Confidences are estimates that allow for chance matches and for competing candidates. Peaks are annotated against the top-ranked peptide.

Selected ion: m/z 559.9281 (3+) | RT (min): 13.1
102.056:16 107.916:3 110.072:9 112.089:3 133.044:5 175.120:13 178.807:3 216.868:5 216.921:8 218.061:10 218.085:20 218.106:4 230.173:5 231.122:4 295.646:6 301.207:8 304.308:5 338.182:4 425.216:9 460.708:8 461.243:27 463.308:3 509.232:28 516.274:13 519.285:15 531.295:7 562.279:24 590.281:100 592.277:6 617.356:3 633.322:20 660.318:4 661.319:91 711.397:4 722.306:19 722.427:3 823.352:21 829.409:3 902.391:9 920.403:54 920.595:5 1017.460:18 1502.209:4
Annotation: y1 +R at 175.120 | y2 +Y at 338.182 | y3 +S at 425.216 | y4 +H at 562.279 | y5 +C(+57.02) at 722.306 | y6 +T at 823.352 | y7 +P at 920.403 | y7++ at 460.708 | y8 +P at 1017.460 | y8++ at 509.232 | b1 +(+229.16)-A at 301.207 | b2 +C(+57.02) at 461.243 | b3 +E at 590.281 | b4 +A at 661.319 | y7-H2O at 902.391 | a4 at 633.322 | immonium E at 102.056 | immonium H at 110.072 | immonium R-NH3 at 112.089 | immonium C(cam) at 133.044 | whole tag at 230.173
ID: (+229.16)-AC(+57.02)EAPPTC(+57.02)HSYR
Confidence in the match: 99%
Formula: C67[13C]4H109N20[15N]O22S2
Mass error: +1.4 ppm
Share of listed intensity explained: 78%
Bond coverage: 11 of 11

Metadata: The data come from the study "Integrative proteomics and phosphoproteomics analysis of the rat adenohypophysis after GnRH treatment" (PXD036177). The sample material stems from Rattus norvegicus. Recorded for this sample: material: adenohypophysis; multiplexed conditions: negative control and GnRH (gonadorelin) treated. Digestion was done with trypsin. Which instrument and fragmentation? Q Exactive HF and HCD.